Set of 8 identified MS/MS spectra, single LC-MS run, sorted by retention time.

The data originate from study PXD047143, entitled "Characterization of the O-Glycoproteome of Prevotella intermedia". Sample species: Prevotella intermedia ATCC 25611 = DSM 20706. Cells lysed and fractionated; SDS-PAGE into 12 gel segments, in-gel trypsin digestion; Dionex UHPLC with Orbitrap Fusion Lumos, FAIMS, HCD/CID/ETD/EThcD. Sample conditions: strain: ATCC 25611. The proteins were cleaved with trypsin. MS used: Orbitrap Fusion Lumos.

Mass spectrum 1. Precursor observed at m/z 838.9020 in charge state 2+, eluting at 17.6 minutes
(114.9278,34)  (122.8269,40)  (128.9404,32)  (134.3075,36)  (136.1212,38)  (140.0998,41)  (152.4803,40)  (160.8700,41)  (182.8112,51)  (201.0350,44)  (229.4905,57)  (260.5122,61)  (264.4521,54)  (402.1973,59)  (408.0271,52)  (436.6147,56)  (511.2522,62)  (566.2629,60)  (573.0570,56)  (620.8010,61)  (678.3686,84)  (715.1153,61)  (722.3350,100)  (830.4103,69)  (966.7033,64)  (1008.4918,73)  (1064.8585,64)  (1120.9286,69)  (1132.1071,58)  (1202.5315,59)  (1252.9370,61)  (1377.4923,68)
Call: RGEVVHTNDGTYNSK
Chance of being right: 90%
Modifications: none; Chemical formula: C69H109N23O26; Measured neutral mass: 1675.789 Da; Stretches of unproven order: R1-H6, T7-D9, G10-T11, Y12-N13, S14-K15
Marked peaks:
(114.9278,34) [unknown]  (122.8269,40) [unknown]  (128.9404,32) [unknown]  (134.3075,36) [unknown]  (136.1212,38) [unknown]  (140.0998,41) [unknown]  (152.4803,40) [unknown]  (160.8700,41) [unknown]  (182.8112,51) [unknown]  (201.0350,44) [unknown]  (229.4905,57) [unknown]  (260.5122,61) [unknown]  (264.4521,54) [unknown]  (402.1973,59) [unknown]  (408.0271,52) [unknown]  (436.6147,56) [unknown]  (511.2522,62) [y4]  (566.2629,60) [unknown]  (573.0570,56) [unknown]  (620.8010,61) [unknown]  (678.3686,84) [b6]  (715.1153,61) [unknown]  (722.3350,100) [b13^2]  (830.4103,69) [unknown]  (966.7033,64) [unknown]  (1008.4918,73) [b9]  (1064.8585,64) [unknown]  (1120.9286,69) [unknown]  (1132.1071,58) [unknown]  (1202.5315,59) [unknown]  (1252.9370,61) [unknown]  (1377.4923,68) [unknown]

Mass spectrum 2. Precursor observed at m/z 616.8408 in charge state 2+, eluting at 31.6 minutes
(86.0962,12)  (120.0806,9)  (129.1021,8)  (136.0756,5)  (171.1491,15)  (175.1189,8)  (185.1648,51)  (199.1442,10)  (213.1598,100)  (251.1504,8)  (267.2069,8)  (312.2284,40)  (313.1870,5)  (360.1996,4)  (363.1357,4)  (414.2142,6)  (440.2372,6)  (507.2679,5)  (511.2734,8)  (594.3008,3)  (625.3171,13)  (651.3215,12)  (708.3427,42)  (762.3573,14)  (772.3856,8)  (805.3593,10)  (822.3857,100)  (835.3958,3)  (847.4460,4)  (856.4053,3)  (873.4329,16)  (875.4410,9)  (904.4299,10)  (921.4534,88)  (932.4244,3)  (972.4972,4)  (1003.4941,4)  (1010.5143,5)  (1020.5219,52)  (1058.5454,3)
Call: VLVVNGGSFGQR
Chance of being right: 99%
Modifications: none; Chemical formula: C54H89N17O16; Measured neutral mass: 1231.667 Da; Stretches of unproven order: V1-L2, G10-Q11
Marked peaks:
(86.0962,12) [L/I immonium]  (120.0806,9) [F immonium]  (129.1021,8) [unknown]  (136.0756,5) [unknown]  (171.1491,15) [int. VV-28]  (175.1189,8) [y1]  (185.1648,51) [a2]  (199.1442,10) [int. VV]  (213.1598,100) [b2]  (251.1504,8) [unknown]  (267.2069,8) [unknown]  (312.2284,40) [b3]  (313.1870,5) [int. VVN]  (360.1996,4) [y3]  (363.1357,4) [unknown]  (414.2142,6) [unknown]  (440.2372,6) [unknown]  (507.2679,5) [y4]  (511.2734,8) [unknown]  (594.3008,3) [y5]  (625.3171,13) [unknown]  (651.3215,12) [y6]  (708.3427,42) [y7]  (762.3573,14) [unknown]  (772.3856,8) [unknown]  (805.3593,10) [y8-17]  (822.3857,100) [y8]  (835.3958,3) [unknown]  (847.4460,4) [unknown]  (856.4053,3) [unknown]  (873.4329,16) [unknown]  (875.4410,9) [unknown]  (904.4299,10) [y9-17]  (921.4534,88) [y9]  (932.4244,3) [unknown]  (972.4972,4) [unknown]  (1003.4941,4) [y10-17]  (1010.5143,5) [unknown]  (1020.5219,52) [y10]  (1058.5454,3) [unknown]
Likely co-fragmented peptide: LHYYQGLVTFNAGAHR [z=3] - 251.1504 = b2, 414.2142 = b3, 440.2372 = y4, 511.2734 = y5, 625.3171 = y6, 762.3573 = b6, 772.3856 = y7, 873.4329 = y8, 875.4410 = b7, 972.4972 = y9

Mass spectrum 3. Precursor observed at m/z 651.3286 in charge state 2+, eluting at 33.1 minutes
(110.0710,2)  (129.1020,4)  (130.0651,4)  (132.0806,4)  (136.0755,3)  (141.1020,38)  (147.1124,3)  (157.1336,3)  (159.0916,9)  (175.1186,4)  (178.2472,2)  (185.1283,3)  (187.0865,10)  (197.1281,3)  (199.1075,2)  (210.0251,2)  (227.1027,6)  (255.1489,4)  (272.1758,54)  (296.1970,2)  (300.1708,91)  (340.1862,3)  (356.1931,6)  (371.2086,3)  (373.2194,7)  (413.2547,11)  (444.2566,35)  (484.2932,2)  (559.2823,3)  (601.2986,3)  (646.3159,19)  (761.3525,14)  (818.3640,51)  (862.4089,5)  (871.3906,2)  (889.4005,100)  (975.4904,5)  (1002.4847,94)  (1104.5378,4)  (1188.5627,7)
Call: IWIAGDSDAPTR
Chance of being right: 99%
Modifications: none; Chemical formula: C57H88N16O19; Measured neutral mass: 1300.643 Da; Stretches of unproven order: G5-D6, P10-T11
Marked peaks:
(110.0710,2) [unknown]  (129.1020,4) [unknown]  (130.0651,4) [unknown]  (132.0806,4) [unknown]  (136.0755,3) [unknown]  (141.1020,38) [unknown]  (147.1124,3) [unknown]  (157.1336,3) [int. IA-28]  (159.0916,9) [W immonium]  (175.1186,4) [y1]  (178.2472,2) [unknown]  (185.1283,3) [int. IA]  (187.0865,10) [unknown]  (197.1281,3) [unknown]  (199.1075,2) [int. PT]  (210.0251,2) [unknown]  (227.1027,6) [unknown]  (255.1489,4) [unknown]  (272.1758,54) [a2]  (296.1970,2) [unknown]  (300.1708,91) [b2]  (340.1862,3) [unknown]  (356.1931,6) [y3-17]  (371.2086,3) [int. WIA]  (373.2194,7) [y3]  (413.2547,11) [b3]  (444.2566,35) [y4]  (484.2932,2) [b4]  (559.2823,3) [y5]  (601.2986,3) [unknown]  (646.3159,19) [y6]  (761.3525,14) [unknown]  (818.3640,51) [y8]  (862.4089,5) [unknown]  (871.3906,2) [y9-18]  (889.4005,100) [y9]  (975.4904,5) [unknown]  (1002.4847,94) [y10]  (1104.5378,4) [unknown]  (1188.5627,7) [y11]

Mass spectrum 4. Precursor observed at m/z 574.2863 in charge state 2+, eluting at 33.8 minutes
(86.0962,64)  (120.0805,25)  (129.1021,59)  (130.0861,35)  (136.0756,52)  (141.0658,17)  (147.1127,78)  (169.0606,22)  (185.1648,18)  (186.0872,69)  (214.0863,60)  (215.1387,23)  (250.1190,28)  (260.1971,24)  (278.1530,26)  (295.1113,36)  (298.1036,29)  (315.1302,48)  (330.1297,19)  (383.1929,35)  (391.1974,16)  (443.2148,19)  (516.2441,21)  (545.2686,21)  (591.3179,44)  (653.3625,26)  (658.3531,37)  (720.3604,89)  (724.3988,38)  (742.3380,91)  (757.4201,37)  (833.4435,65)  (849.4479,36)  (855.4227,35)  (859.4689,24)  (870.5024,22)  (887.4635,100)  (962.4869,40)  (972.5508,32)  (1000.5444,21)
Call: ANELEAEIMK
Chance of being right: 99%
Modifications: none; Chemical formula: C48H82N12O18S; Measured neutral mass: 1146.558 Da; Stretches of unproven order: A1-N2, A6-I8
Marked peaks:
(86.0962,64) [L/I immonium]  (120.0805,25) [unknown]  (129.1021,59) [y1-18]  (130.0861,35) [y1-17]  (136.0756,52) [unknown]  (141.0658,17) [unknown]  (147.1127,78) [y1]  (169.0606,22) [b2-17]  (185.1648,18) [unknown]  (186.0872,69) [b2]  (214.0863,60) [unknown]  (215.1387,23) [unknown]  (250.1190,28) [unknown]  (260.1971,24) [unknown]  (278.1530,26) [y2]  (295.1113,36) [unknown]  (298.1036,29) [b3-17]  (315.1302,48) [b3]  (330.1297,19) [int. EAE]  (383.1929,35) [unknown]  (391.1974,16) [unknown]  (443.2148,19) [int. ELEA]  (516.2441,21) [unknown]  (545.2686,21) [unknown]  (591.3179,44) [y5]  (653.3625,26) [unknown]  (658.3531,37) [unknown]  (720.3604,89) [y6]  (724.3988,38) [unknown]  (742.3380,91) [unknown]  (757.4201,37) [unknown]  (833.4435,65) [y7]  (849.4479,36) [unknown]  (855.4227,35) [unknown]  (859.4689,24) [unknown]  (870.5024,22) [unknown]  (887.4635,100) [unknown]  (962.4869,40) [y8]  (972.5508,32) [unknown]  (1000.5444,21) [unknown]
Likely co-fragmented peptide: NYLVLSGPER [z=2] - 391.1974 = b3, 545.2686 = y5, 658.3531 = y6, 757.4201 = y7, 870.5024 = y8

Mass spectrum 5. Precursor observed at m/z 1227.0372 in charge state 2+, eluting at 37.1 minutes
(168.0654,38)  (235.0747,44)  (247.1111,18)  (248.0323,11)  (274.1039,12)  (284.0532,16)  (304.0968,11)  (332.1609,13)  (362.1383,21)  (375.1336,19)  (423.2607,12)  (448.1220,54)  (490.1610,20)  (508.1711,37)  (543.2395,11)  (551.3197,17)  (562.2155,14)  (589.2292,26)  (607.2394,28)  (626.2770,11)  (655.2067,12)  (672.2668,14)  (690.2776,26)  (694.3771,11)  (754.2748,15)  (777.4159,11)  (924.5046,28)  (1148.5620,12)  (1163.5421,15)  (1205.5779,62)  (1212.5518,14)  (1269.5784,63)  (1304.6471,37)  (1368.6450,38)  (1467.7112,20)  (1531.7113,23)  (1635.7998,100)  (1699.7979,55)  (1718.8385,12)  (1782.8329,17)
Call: M(+15.99)SSADVM(+15.99)PAYVGGNETMEQYLK
Chance of being right: 90%
Modifications: oxidation on M1 and oxidation on M7; Chemical formula: C103H161N25O38S3; Protein: Cytochrome C biogenesis protein (CTM50_07110, A0A2D3NDR3); Measured neutral mass: 2452.060 Da; Stretches of unproven order: M1-S2, S3-D5, P8-A9, G13-E18, Y20-K22
Marked peaks:
(168.0654,38) [unknown]  (235.0747,44) [b2]  (247.1111,18) [int. VM(+15.99)]  (248.0323,11) [unknown]  (274.1039,12) [int. SAD]  (284.0532,16) [unknown]  (304.0968,11) [b3-18]  (332.1609,13) [int. PAY]  (362.1383,21) [int. DVM(+15.99)]  (375.1336,19) [b4-18]  (423.2607,12) [y3]  (448.1220,54) [unknown]  (490.1610,20) [b5-18]  (508.1711,37) [b5]  (543.2395,11) [b6-64]  (551.3197,17) [y4]  (562.2155,14) [unknown]  (589.2292,26) [b6-18]  (607.2394,28) [b6]  (626.2770,11) [unknown]  (655.2067,12) [unknown]  (672.2668,14) [unknown]  (690.2776,26) [b7-64]  (694.3771,11) [unknown]  (754.2748,15) [b7]  (777.4159,11) [unknown]  (924.5046,28) [unknown]  (1148.5620,12) [unknown]  (1163.5421,15) [unknown]  (1205.5779,62) [unknown]  (1212.5518,14) [y10]  (1269.5784,63) [y11]  (1304.6471,37) [unknown]  (1368.6450,38) [y12]  (1467.7112,20) [unknown]  (1531.7113,23) [y13]  (1635.7998,100) [unknown]  (1699.7979,55) [y15]  (1718.8385,12) [unknown]  (1782.8329,17) [y16-64]

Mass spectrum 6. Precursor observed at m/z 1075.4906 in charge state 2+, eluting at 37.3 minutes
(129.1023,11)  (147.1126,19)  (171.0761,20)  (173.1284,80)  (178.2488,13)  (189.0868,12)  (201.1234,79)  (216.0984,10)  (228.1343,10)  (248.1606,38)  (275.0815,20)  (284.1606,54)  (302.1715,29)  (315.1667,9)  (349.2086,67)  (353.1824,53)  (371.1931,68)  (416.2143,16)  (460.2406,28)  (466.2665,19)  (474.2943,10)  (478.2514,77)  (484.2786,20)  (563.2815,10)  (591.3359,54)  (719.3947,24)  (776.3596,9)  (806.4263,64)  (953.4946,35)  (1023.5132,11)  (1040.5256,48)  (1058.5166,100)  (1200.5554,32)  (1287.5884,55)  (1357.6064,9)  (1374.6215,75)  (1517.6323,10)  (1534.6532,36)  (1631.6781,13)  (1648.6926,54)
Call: SLTSLNC(+57.02)SSC(+57.02)SFSQIETTK
Chance of being right: 99%
Modifications: carbamidomethylation on C7 and carbamidomethylation on C10; Chemical formula: C87H144N24O35S2; Measured neutral mass: 2148.967 Da; Stretches of unproven order: S1-L2, S4-L5
Marked peaks:
(129.1023,11) [y1-18]  (147.1126,19) [y1]  (171.0761,20) [int. TS-18]  (173.1284,80) [a2]  (178.2488,13) [unknown]  (189.0868,12) [int. TS]  (201.1234,79) [b2]  (216.0984,10) [int. SQ]  (228.1343,10) [int. LN]  (248.1606,38) [y2]  (275.0815,20) [int. NC(+57.02)]  (284.1606,54) [b3-18]  (302.1715,29) [b3]  (315.1667,9) [int. SLN]  (349.2086,67) [y3]  (353.1824,53) [unknown]  (371.1931,68) [b4-18]  (416.2143,16) [int. TSLN]  (460.2406,28) [y4-18]  (466.2665,19) [unknown]  (474.2943,10) [unknown]  (478.2514,77) [y4]  (484.2786,20) [b5-18]  (563.2815,10) [unknown]  (591.3359,54) [y5]  (719.3947,24) [y6]  (776.3596,9) [b7]  (806.4263,64) [y7]  (953.4946,35) [y8]  (1023.5132,11) [unknown]  (1040.5256,48) [y9]  (1058.5166,100) [unknown]  (1200.5554,32) [y10]  (1287.5884,55) [y11]  (1357.6064,9) [y12-17]  (1374.6215,75) [y12]  (1517.6323,10) [y13-17]  (1534.6532,36) [y13]  (1631.6781,13) [y14-17]  (1648.6926,54) [y14]

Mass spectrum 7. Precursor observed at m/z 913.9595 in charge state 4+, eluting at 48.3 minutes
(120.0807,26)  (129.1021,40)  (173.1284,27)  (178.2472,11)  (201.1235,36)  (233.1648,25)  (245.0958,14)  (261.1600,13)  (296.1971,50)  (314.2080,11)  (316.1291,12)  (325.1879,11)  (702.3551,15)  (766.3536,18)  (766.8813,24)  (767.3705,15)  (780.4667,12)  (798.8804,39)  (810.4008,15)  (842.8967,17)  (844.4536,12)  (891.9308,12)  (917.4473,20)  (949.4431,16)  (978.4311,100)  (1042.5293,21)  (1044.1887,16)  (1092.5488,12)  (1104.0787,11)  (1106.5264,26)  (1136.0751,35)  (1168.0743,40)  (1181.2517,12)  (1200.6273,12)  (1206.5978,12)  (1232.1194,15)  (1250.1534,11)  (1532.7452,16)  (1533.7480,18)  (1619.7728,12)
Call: LSLFSNNWEVKPLNIDVSPM(+15.99)FVKPDTM(+15.99)SQQR
Chance of being right: 90%
Modifications: oxidation on M20 and oxidation on M27; Chemical formula: C162H254N42O50S2; Measured neutral mass: 3651.809 Da; Stretches of unproven order: L1-S2, F4-V10, P12-I15, V17-S18, P19-V22, P24-D25, T26-R31
Marked peaks:
(120.0807,26) [F immonium]  (129.1021,40) [unknown]  (173.1284,27) [a2]  (178.2472,11) [unknown]  (201.1235,36) [b2]  (233.1648,25) [int. LF-28]  (245.0958,14) [int. PM(+15.99)]  (261.1600,13) [int. LF]  (296.1971,50) [b3-18]  (314.2080,11) [b3]  (316.1291,12) [int. WE]  (325.1879,11) [int. PLN]  (702.3551,15) [y6-64]  (766.3536,18) [y6]  (766.8813,24) [y13-64^2]  (767.3705,15) [unknown]  (780.4667,12) [unknown]  (798.8804,39) [y13^2]  (810.4008,15) [unknown]  (842.8967,17) [unknown]  (844.4536,12) [unknown]  (891.9308,12) [y15^2]  (917.4473,20) [y16-64^2]  (949.4431,16) [y16^2]  (978.4311,100) [y8]  (1042.5293,21) [y9-64]  (1044.1887,16) [unknown]  (1092.5488,12) [unknown]  (1104.0787,11) [unknown]  (1106.5264,26) [y9]  (1136.0751,35) [y20-64^2]  (1168.0743,40) [y20^2]  (1181.2517,12) [unknown]  (1200.6273,12) [unknown]  (1206.5978,12) [unknown]  (1232.1194,15) [y21^2]  (1250.1534,11) [unknown]  (1532.7452,16) [y13-64]  (1533.7480,18) [y13-64 isotope]  (1619.7728,12) [unknown]

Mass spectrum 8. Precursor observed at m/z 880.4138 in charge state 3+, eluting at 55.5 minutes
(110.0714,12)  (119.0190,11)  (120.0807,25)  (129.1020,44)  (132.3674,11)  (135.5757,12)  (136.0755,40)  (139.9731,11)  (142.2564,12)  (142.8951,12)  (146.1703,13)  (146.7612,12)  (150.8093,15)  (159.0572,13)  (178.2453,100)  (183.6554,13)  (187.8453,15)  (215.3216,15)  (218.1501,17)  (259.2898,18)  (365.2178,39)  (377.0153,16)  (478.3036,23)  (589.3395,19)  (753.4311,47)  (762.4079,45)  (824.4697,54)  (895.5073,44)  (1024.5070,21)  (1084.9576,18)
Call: KEIDYIFDM(+15.99)DDDDLAAFQLFAK
Chance of being right: 90%
Modifications: oxidation on M9; Chemical formula: C120H175N25O40S; Measured neutral mass: 2638.220 Da; Stretches of unproven order: K1-I6, F7-D8, M9-L14, F17-Q18, A21-K22
Marked peaks:
(110.0714,12) [unknown]  (119.0190,11) [unknown]  (120.0807,25) [F immonium]  (129.1020,44) [y1-18]  (132.3674,11) [unknown]  (135.5757,12) [unknown]  (136.0755,40) [Y immonium]  (139.9731,11) [unknown]  (142.2564,12) [unknown]  (142.8951,12) [unknown]  (146.1703,13) [unknown]  (146.7612,12) [unknown]  (150.8093,15) [unknown]  (159.0572,13) [unknown]  (178.2453,100) [unknown]  (183.6554,13) [unknown]  (187.8453,15) [unknown]  (215.3216,15) [unknown]  (218.1501,17) [y2]  (259.2898,18) [unknown]  (365.2178,39) [y3]  (377.0153,16) [unknown]  (478.3036,23) [y4]  (589.3395,19) [y5-17]  (753.4311,47) [y6]  (762.4079,45) [b6]  (824.4697,54) [y7]  (895.5073,44) [y8]  (1024.5070,21) [b8]  (1084.9576,18) [unknown]